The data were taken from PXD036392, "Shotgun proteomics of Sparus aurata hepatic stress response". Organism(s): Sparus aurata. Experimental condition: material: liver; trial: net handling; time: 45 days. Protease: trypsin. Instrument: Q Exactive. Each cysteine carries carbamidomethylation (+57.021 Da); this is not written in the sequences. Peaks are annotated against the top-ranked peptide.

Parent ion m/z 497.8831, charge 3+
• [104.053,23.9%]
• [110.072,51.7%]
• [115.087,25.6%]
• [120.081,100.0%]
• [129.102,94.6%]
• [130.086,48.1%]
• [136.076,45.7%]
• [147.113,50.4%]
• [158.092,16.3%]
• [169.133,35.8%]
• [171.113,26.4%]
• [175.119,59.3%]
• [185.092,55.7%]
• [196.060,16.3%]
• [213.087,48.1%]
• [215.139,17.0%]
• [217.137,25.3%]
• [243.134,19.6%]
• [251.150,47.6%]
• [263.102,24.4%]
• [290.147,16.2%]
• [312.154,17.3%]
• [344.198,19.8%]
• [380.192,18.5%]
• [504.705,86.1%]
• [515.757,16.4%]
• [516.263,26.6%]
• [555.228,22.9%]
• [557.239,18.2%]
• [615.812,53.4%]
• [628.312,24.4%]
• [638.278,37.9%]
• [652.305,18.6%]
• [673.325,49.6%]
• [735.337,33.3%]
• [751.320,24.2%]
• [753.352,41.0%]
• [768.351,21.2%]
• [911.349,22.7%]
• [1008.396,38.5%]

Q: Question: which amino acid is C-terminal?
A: The residue is lysine (K).

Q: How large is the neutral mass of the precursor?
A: 1490.627 Da; that is (m/z − 1.00728) times 3.

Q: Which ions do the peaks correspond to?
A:
mz,ion
110.072,imm(H)
129.102,y1-18
130.086,y1-17
136.076,imm(Y)
147.113,y1
185.092,a2
213.087,b2
312.154,b3
504.705,y8^2
555.228,y9^2
557.239,y4
751.320,y6
911.349,y7
1008.396,y8

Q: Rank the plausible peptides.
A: DPVATPCGHSYCK, probability 0.99

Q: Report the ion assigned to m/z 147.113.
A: The ion y1 gives the peak at m/z 147.113; it corresponds to the last residue (K), charge 1+.

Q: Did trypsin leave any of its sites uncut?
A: None.